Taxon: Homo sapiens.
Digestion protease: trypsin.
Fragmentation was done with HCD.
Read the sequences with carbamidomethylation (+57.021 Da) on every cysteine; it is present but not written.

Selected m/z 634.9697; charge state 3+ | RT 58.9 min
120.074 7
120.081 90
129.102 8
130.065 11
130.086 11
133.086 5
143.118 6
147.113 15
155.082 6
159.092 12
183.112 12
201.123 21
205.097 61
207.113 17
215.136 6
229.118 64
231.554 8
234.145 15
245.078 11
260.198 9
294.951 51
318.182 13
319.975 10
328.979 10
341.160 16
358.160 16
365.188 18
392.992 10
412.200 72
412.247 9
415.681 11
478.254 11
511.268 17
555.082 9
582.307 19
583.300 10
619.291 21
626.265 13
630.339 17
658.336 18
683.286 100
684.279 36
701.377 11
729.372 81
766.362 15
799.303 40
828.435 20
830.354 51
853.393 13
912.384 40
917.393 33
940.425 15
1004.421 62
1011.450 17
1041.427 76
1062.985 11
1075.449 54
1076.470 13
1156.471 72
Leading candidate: FGLPGWAVASSFGNM(ox)MSK
P(correct): 80%
Could also be: FGLPGWAVASSFGNMM(ox)SK - 20%
Too few site-determining ions to place the modification firmly.
Protein: Pantothenate kinase 2, mitochondrial (PANK2, Q9BZ23); Protein positions: 461-478; Taxon: Homo sapiens
Peaks accounted for for the first candidate:
120.074 7 unknown
120.081 90 imm. F
129.102 8 y(1)-H2O
130.065 11 unknown
130.086 11 y(1)-NH3
133.086 5 unknown
143.118 6 unknown
147.113 15 y(1)
155.082 6 int. PG
159.092 12 imm. W
183.112 12 unknown
201.123 21 unknown
205.097 61 b(2)
207.113 17 unknown
215.136 6 unknown
229.118 64 unknown
231.554 8 unknown
234.145 15 y(2)
245.078 11 unknown
260.198 9 unknown
294.951 51 unknown
318.182 13 b(3)
319.975 10 unknown
328.979 10 unknown
341.160 16 int. PGW
358.160 16 unknown
365.188 18 y(3)
392.992 10 unknown
412.200 72 int. PGWA
412.247 9 unknown
415.681 11 y(7)^2
478.254 11 unknown
511.268 17 int. PGWAV
555.082 9 unknown
582.307 19 int. PGWAVA
583.300 10 unknown
619.291 21 y(6)-CH4SO
626.265 13 y(5)
630.339 17 a(6)
658.336 18 b(6)
683.286 100 y(6)
684.279 36 unknown
701.377 11 a(7)
729.372 81 b(7)
766.362 15 y(7)-CH4SO
799.303 40 unknown
828.435 20 b(8)
830.354 51 y(7)
853.393 13 y(8)-CH4SO
912.384 40 unknown
917.393 33 y(8)
940.425 15 y(9)-CH4SO
1004.421 62 y(9)
1011.450 17 unknown
1041.427 76 unknown
1062.985 11 unknown
1075.449 54 y(10)
1076.470 13 unknown
1156.471 72 unknown